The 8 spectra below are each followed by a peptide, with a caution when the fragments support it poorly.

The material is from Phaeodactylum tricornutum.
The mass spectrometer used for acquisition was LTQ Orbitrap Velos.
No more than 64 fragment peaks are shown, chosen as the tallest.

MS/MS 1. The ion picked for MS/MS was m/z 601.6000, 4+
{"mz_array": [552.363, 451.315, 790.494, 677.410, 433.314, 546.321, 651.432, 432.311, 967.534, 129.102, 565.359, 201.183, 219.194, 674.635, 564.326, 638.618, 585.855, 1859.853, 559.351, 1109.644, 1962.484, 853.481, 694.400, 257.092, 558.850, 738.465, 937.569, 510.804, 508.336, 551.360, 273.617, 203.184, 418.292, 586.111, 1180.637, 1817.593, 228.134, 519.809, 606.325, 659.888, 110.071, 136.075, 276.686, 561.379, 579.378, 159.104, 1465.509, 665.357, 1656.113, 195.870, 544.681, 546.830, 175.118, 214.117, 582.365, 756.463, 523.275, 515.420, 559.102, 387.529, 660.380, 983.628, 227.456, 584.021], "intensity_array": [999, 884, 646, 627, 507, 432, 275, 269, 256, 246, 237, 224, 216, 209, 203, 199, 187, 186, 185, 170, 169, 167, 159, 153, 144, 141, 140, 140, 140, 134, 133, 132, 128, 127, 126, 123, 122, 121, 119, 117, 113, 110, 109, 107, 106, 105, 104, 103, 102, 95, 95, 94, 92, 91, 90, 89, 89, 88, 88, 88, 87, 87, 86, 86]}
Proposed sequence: [+304.2054]-TGTLLFTAINVNDSVTK[+304.2054] selected as M+1, probability 0.98
Intensity explained: 44%
Neutral mass: 2402.371 Da (M+1 peak)
Assigned peaks:
- 214.117: NV internal
- 228.134: IN internal
- 276.686: y2^2+
- 451.315: y1
- 546.321: b3-18
- 552.363: y2
- 564.326: b3
- 651.432: y3
- 677.410: b4
- 738.465: y4
- 790.494: b5
- 853.481: y5
- 937.569: b6
- 967.534: y6
- 1109.644: b8
- 1180.637: y8

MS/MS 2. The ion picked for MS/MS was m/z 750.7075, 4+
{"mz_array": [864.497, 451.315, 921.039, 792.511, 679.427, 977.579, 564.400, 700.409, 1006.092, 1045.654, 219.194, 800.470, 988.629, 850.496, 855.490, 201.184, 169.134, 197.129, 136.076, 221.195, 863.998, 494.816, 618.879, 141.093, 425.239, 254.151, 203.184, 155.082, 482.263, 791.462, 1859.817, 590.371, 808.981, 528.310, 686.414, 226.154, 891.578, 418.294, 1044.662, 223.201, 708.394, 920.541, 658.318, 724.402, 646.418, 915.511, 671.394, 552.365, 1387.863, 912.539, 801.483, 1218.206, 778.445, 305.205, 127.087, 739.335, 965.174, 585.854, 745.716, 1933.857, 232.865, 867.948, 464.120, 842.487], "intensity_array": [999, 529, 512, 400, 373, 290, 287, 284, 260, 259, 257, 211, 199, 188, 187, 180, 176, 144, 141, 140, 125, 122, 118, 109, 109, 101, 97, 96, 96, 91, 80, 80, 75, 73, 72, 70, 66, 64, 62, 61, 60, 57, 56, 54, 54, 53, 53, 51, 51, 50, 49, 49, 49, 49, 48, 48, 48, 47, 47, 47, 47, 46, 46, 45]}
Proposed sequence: [+304.2054]-TNLNK[+304.2054]GYVTQIIGPVLDIK[+304.2054] selected as M+1, probability 0.99
Intensity explained: 68%
Neutral mass: 2998.801 Da (M+1 peak)
Assigned peaks:
- 127.087: GP-28 internal
- 136.076: immonium Y
- 155.082: GP internal
- 169.134: PV-28 internal
- 197.129: PV internal
- 254.151: GPV internal
- 425.239: PVLD internal
- 451.315: y1
- 494.816: y6^2+
- 564.400: y2
- 590.371: b5^2+
- 618.879: b6^2+
- 679.427: y3
- 700.409: b7^2+
- 791.462: b9-18^2+
- 792.511: y4
- 800.470: b9^2+
- 855.490: b10-18^2+
- 864.497: b10^2+
- 891.578: y5
- 921.039: b11^2+
- 977.579: b12^2+
- 988.629: y6
- 1006.092: b13^2+
- 1045.654: y7
- 1218.206: b17^2+

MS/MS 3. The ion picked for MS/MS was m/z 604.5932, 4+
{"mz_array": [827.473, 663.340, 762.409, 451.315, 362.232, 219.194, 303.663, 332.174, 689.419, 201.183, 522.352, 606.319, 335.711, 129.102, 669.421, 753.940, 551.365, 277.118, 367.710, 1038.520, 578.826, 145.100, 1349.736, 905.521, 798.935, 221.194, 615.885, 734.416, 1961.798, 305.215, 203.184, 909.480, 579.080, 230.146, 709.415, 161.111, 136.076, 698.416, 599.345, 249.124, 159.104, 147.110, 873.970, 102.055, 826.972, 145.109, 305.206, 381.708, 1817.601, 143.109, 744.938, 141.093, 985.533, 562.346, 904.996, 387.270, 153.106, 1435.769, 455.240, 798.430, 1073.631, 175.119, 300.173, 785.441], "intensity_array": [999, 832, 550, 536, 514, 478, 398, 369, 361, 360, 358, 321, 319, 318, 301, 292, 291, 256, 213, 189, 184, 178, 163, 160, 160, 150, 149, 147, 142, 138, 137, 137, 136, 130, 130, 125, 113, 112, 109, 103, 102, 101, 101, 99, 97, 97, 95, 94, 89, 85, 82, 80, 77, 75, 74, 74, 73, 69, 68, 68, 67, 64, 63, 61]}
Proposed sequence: [+304.2054]-GPM[+15.9949]GVFEFEK[+304.2054]FAK[+304.2054], probability 0.90 or [+304.2054]-GP[+15.9949]MGVFEFEK[+304.2054]FAK[+304.2054], probability 0.10
These differ only in where the modification sits.
Intensity explained: 56%
Neutral mass: 2414.344 Da
Assigned peaks for the leading candidate:
- 102.055: immonium E
- 249.124: FE-28 internal
- 277.118: FE internal
- 305.215: intact tag
- 362.232: b1
- 451.315: y1
- 522.352: y2
- 551.365: y4^2+
- 562.346: EK[+304.2054] internal
- 599.345: b4-64
- 606.319: b3
- 615.885: y5^2+
- 663.340: b4
- 669.421: y3
- 689.419: y6^2+
- 698.416: b5-64
- 709.415: FEK[+304.2054] internal
- 734.416: a5
- 744.938: y7-18^2+
- 753.940: y7^2+
- 762.409: b5
- 827.473: y8^2+
- 873.970: b10^2+
- 905.521: y10^2+
- 909.480: b6
- 1038.520: b7

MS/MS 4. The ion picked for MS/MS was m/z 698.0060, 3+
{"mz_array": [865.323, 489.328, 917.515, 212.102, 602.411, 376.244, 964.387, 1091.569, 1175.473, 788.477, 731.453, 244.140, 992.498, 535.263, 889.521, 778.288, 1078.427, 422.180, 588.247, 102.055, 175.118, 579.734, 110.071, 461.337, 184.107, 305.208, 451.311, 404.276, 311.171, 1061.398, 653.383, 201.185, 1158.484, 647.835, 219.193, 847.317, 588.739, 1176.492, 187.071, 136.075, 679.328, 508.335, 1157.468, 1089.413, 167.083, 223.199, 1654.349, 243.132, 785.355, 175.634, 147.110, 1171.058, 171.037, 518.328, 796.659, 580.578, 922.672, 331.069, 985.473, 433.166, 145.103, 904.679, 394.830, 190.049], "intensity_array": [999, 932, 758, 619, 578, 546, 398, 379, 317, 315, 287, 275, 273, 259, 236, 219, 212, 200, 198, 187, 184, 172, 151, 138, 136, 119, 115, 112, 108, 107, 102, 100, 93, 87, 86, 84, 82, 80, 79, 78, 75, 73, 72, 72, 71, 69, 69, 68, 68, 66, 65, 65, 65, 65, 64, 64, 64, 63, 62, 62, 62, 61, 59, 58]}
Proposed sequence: none found
Neutral mass: 2090.996 Da

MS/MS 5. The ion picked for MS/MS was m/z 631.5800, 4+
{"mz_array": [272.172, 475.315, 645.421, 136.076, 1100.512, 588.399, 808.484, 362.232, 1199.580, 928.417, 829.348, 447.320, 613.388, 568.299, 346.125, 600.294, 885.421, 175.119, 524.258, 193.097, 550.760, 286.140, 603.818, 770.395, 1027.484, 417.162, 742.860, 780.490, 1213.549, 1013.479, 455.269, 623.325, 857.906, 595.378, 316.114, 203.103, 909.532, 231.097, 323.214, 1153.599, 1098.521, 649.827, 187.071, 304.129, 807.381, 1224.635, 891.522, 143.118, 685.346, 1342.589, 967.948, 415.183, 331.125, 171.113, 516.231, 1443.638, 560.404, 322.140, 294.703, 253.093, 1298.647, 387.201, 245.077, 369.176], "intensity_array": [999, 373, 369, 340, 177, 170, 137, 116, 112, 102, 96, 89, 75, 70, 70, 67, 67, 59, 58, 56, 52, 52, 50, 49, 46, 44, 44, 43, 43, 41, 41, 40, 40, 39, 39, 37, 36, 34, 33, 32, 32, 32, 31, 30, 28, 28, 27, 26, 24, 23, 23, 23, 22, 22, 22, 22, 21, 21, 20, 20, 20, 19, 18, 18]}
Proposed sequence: [+304.2054]-GILGYTEDAVVSQDFVHDPR selected as M+1, probability 0.99
Intensity explained: 84%
Neutral mass: 2522.291 Da (M+1 peak)
Assigned peaks:
- 136.076: immonium Y
- 143.118: LG-28 internal
- 171.113: LG internal
- 175.119: y1
- 187.071: DA internal
- 203.103: TE-28 internal
- 231.097: TE internal
- 245.077: ED internal
- 253.093: HD internal
- 272.172: y2
- 286.140: DAV internal
- 304.129: GYT-18 internal
- 316.114: EDA internal
- 322.140: GYT internal
- 331.125: SQD internal
- 346.125: TED internal
- 362.232: b1
- 387.201: y3
- 415.183: EDAV internal
- 417.162: TEDA internal
- 447.320: a2
- 475.315: b2
- 524.258: y4
- 550.760: y9^2+
- 560.404: a3
- 588.399: b3
- 600.294: y10^2+
- 623.325: y5
- 645.421: b4
- 649.827: y11^2+
- 685.346: y12^2+
- 742.860: y13^2+
- 770.395: y6
- 780.490: a5
- 807.381: y14^2+
- 808.484: b5
- 857.906: y15^2+
- 885.421: y7
- 891.522: b6-18
- 909.532: b6
- 967.948: y17^2+
- 1013.479: y8
- 1100.512: y9
- 1153.599: b8
- 1199.580: y10
- 1224.635: b9
- 1298.647: y11

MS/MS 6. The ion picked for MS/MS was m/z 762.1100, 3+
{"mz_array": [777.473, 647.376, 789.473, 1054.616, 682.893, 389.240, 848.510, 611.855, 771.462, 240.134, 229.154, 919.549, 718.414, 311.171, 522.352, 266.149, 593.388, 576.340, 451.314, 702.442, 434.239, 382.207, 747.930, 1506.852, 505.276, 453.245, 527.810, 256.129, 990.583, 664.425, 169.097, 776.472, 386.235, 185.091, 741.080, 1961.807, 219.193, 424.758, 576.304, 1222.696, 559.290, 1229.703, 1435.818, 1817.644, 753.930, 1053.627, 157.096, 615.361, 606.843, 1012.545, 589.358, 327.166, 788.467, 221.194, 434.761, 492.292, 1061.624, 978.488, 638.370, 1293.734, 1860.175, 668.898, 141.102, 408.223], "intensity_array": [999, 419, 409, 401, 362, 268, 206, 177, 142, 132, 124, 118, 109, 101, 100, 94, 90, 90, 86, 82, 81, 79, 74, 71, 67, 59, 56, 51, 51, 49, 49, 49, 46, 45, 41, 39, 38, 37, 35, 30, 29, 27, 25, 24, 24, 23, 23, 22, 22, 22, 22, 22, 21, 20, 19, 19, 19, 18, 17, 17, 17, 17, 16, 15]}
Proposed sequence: [+304.2054]-GLNLSPPAPAAAAAP[+15.9949]AAAK[+304.2054] selected as M+1, probability 0.99
Intensity explained: 69%
Neutral mass: 2283.308 Da (M+1 peak)
Assigned peaks:
- 141.102: PA-28 internal
- 157.096: SP-28 internal
- 169.097: PA internal
- 185.091: SP internal
- 240.134: APA internal
- 256.129: AAP[+15.9949] internal
- 266.149: PPA internal
- 311.171: APAA internal
- 327.166: AAAP[+15.9949] internal
- 382.207: PAAAA internal
- 389.240: y5^2+
- 408.223: PAPAA internal
- 424.758: y6^2+
- 434.239: PPAPA internal
- 451.314: y1
- 453.245: PAAAAA internal
- 505.276: PPAPAA internal
- 522.352: y2
- 589.358: b3
- 593.388: y3
- 606.843: y11-17^2+
- 615.361: y11^2+
- 664.425: y4
- 702.442: b4
- 747.930: y14^2+
- 771.462: b5-18
- 777.473: y5
- 789.473: b5
- 848.510: y6
- 919.549: y7
- 990.583: y8
- 1054.616: b8
- 1061.624: y9
- 1222.696: b10
- 1229.703: y11
- 1293.734: b11
- 1435.818: b13
- 1506.852: b14

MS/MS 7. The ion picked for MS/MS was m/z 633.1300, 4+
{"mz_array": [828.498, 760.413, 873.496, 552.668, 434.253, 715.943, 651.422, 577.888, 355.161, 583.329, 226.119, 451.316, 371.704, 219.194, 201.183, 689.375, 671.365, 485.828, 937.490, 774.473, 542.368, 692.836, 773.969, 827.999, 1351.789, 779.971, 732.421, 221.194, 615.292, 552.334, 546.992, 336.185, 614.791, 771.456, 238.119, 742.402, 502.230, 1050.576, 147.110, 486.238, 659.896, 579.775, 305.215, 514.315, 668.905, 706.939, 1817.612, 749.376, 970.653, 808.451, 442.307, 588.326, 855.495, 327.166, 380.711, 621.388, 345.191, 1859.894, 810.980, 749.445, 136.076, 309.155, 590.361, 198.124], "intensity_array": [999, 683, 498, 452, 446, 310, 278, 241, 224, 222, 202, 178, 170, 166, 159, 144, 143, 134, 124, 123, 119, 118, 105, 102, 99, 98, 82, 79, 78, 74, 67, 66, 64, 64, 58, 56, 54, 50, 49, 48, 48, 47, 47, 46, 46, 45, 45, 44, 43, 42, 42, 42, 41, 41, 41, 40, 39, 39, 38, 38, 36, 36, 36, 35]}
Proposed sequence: [+304.2054]-EPGTALPQEFALSK[+304.2054]K[+304.2054] selected as M+1, probability 0.99
Intensity explained: 68%
Neutral mass: 2528.491 Da (M+1 peak)
Assigned peaks:
- 198.124: PQ-28 internal
- 226.119: PQ internal
- 305.215: intact tag
- 327.166: PGTA internal
- 355.161: PQE internal
- 434.253: b1
- 442.307: y2^2+
- 451.316: y1
- 485.828: y3^2+
- 502.230: PQEF internal
- 542.368: y4^2+
- 552.668: y9^3+
- 577.888: y5^2+
- 588.326: b3
- 590.361: y10^3+
- 651.422: y6^2+
- 671.365: b4-18
- 689.375: b4
- 706.939: y7-18^2+
- 715.943: y7^2+
- 732.421: a5
- 742.402: b5-18
- 760.413: b5
- 771.456: y8-17^2+
- 779.971: y8^2+
- 828.498: y9^2+
- 873.496: b6
- 970.653: y3

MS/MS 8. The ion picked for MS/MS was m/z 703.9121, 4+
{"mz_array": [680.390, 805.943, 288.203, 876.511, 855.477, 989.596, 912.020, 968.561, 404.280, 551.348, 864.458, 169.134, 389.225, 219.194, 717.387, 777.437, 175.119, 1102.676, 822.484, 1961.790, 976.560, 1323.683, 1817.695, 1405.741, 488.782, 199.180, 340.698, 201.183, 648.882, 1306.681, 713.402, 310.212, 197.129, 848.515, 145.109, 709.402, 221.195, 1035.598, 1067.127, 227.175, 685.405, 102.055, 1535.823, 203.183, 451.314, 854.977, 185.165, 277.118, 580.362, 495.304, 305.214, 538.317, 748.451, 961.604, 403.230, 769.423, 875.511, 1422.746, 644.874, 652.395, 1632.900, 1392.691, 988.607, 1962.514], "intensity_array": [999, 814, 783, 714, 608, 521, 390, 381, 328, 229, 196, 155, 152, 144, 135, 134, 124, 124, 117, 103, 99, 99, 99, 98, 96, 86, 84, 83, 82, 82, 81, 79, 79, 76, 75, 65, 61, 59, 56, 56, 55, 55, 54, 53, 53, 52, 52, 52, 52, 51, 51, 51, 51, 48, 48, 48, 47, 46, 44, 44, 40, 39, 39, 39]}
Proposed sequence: [+304.2054]-VFEPVLIVGQEK[+304.2054]FSNIDIR selected as M+1, probability 0.99
Intensity explained: 75%
Neutral mass: 2811.619 Da (M+1 peak)
Assigned peaks:
- 102.055: immonium E
- 169.134: PV-28 internal
- 175.119: y1
- 197.129: PV internal
- 199.180: LI-28 internal
- 227.175: LI internal
- 277.118: FE internal
- 288.203: y2
- 305.214: intact tag
- 310.212: PVL internal
- 403.230: y3
- 404.280: b1
- 551.348: b2
- 648.882: y8^2+
- 652.395: a3
- 680.390: b3
- 713.402: y9^2+
- 717.387: y6
- 777.437: b4
- 805.943: y11^2+
- 848.515: a5
- 855.477: y12^2+
- 864.458: y7
- 876.511: b5
- 912.020: y13^2+
- 961.604: a6
- 968.561: y14^2+
- 989.596: b6
- 1102.676: b7